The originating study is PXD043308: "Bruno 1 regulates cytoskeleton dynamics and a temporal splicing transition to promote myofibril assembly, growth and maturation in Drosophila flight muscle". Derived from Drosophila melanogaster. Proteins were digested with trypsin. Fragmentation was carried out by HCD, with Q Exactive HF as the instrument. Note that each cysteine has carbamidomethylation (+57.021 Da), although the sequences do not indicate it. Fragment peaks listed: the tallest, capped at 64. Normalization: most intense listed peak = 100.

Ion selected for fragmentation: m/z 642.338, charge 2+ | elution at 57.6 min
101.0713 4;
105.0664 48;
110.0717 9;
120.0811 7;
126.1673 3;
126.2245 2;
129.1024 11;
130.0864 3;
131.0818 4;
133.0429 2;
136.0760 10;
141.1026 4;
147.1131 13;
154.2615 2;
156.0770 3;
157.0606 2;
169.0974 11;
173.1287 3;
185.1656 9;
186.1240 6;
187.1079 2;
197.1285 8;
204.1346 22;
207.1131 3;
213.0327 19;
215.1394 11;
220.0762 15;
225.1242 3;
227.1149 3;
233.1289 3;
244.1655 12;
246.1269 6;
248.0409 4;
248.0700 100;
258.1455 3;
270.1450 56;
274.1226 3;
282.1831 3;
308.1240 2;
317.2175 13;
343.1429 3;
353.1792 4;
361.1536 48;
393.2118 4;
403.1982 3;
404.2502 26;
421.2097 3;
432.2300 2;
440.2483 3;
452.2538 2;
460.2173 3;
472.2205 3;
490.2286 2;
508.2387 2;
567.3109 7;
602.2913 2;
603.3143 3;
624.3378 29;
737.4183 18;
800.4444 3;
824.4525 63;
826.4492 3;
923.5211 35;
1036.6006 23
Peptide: SCLVSLGYSIGK, probability 0.99
Modifications: only the fixed ones | Bond coverage: 10 of 11 | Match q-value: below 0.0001 | Organism: Drosophila melanogaster | Stretches of unproven order: S1-C2
Annotation:
m/z 129.10: y1-H2O
m/z 130.09: y1-NH3
m/z 133.04: imm C(cam)
m/z 136.08: imm Y
m/z 147.11: y1
m/z 186.12: y2-H2O
m/z 187.11: y2-NH3
m/z 204.13: y2
m/z 220.08: a2
m/z 246.13: internal CL-CO
m/z 248.07: b2
m/z 258.15: internal SLG
m/z 274.12: internal CL
m/z 308.12: internal GYS
m/z 317.22: y3
m/z 343.14: b3-H2O
m/z 361.15: b3
m/z 404.25: y4
m/z 421.21: internal SLGY
m/z 432.23: a4
m/z 460.22: b4
m/z 567.31: y5
m/z 624.34: y6
m/z 737.42: y7
m/z 824.45: y8
m/z 923.52: y9
m/z 1036.60: y10